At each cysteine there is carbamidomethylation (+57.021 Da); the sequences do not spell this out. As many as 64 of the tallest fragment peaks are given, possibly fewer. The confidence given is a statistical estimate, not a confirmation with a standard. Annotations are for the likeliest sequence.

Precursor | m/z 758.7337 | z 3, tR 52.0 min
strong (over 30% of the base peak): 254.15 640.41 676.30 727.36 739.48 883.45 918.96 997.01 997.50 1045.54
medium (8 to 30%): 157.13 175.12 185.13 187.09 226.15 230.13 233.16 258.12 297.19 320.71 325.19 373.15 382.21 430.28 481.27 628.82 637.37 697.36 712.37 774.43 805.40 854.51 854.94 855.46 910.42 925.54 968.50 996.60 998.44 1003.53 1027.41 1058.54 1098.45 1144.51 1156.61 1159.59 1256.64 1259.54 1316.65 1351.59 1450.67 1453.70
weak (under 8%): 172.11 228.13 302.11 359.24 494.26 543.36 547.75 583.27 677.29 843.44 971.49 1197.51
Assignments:
175.12 y1
359.24 y3
430.28 y4
543.36 y5
640.41 y6
320.71 y6 2+
739.48 y7
854.51 y8
925.54 y9
1156.61 y11
1316.65 y12
1453.70 y13
727.36 y13 2+
805.40 y15 2+
854.94 y16 2+
883.45 y17 2+
918.96 y18 2+
968.50 y19 2+
997.01 y20 2+
1045.54 y21 2+
697.36 y21 3+
185.13 b2
157.13 a2
228.13 GVA internal
254.15 PGV internal
325.19 PGVA internal
382.21 PGVAG internal
Peptide matches:
* ALPGVAGVGVHCCAADVPLAALR (near certain)
Mods: only the fixed ones
Molecular formula: C98H164N30O28S2
Calculated monoisotopic mass: 2273.1773 Da
Share of listed intensity explained: 61%
From protein: Uncharacterized protein (FRAAL5860, Q0RDH7)
Position in protein: 214-236
Protein's organism: Frankia alni
Residues whose order the peaks leave open: A1-L2, G9-V10, C13-A14, A21-L22

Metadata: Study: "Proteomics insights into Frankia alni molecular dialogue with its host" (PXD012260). Species: Frankia alni ACN14a. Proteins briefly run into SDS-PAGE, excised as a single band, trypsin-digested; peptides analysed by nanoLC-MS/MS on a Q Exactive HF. Sample details: strain: ACN14a. Protease used: trypsin.